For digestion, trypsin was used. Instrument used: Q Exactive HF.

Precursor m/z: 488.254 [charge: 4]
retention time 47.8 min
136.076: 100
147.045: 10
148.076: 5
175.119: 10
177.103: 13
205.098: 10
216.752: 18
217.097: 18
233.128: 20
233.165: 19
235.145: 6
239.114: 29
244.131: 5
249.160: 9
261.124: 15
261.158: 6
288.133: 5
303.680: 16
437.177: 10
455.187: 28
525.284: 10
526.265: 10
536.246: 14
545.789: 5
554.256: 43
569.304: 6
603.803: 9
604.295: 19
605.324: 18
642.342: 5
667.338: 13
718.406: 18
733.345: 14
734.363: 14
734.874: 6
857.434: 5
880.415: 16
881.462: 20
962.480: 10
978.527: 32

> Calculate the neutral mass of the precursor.
Neutral mass = 4 × (m/z − 1.00728) = 1948.987 Da.

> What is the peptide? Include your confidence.
THSEVLFSAPYLKENSK (prob. 99%)

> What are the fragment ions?
136.08 -> Imm-Y; 554.26 -> b5; 978.53 -> y8; 239.11 -> b2; 455.19 -> b4; 881.46 -> y7; 233.13 -> internal PY-CO; 233.17 -> internal LF-CO; 605.32 -> y5; 718.41 -> y6; 261.12 -> internal PY; 536.25 -> b5-H2O; 667.34 -> b6; 526.27 -> b10-H2O++; 525.28 -> y9++; 437.18 -> b4-H2O; 261.16 -> internal LF; 642.34 -> y11++

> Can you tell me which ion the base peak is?
Peak m/z 136.076 -> Imm-Y: the immonium ion of tyrosine.